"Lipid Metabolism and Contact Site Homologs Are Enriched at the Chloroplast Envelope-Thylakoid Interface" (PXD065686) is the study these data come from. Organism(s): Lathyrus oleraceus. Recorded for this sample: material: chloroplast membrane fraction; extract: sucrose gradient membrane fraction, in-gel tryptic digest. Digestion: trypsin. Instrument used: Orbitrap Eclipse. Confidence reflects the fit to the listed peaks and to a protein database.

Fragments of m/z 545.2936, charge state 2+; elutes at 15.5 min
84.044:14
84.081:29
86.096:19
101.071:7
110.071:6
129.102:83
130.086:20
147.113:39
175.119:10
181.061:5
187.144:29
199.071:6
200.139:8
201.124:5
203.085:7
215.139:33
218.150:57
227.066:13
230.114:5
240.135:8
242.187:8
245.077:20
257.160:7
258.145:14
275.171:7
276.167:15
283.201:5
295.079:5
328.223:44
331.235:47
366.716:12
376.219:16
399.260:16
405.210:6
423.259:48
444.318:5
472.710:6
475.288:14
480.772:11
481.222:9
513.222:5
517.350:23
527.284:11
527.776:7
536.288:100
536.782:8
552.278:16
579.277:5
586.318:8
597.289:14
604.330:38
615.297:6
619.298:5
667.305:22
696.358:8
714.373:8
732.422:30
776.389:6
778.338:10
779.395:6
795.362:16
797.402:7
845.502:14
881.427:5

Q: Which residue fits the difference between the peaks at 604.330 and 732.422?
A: Taking the difference yields 128.092, in agreement with lysine (K), residue mass 128.095.

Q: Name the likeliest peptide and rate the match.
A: EDLKEVTQK, confident, 99%

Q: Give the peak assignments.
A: y1 = 147.113, y2 = 275.171, y3 = 376.219, y4 = 475.288, y5 = 604.330, y6 = 732.422, y6++ = 366.716, y7 = 845.502, y7++ = 423.259, y8++ = 480.772, b2 = 245.077, b5 = 615.297, b6 = 714.373, y1-H2O = 129.102, y1-NH3 = 130.086, y2-H2O = 257.160, y2-NH3 = 258.145, y5-H2O = 586.318, b2-H2O = 227.066, b5-H2O = 597.289, b6-H2O = 696.358, b7-H2O = 797.402, prec-H2O++ = 536.288, prec-NH3++ = 536.782, int. VT = 201.124, int. TQ = 230.114, int. LK = 242.187, imm E-H2O = 84.044, imm K-NH3 = 84.081, imm L/I = 86.096, imm Q = 101.071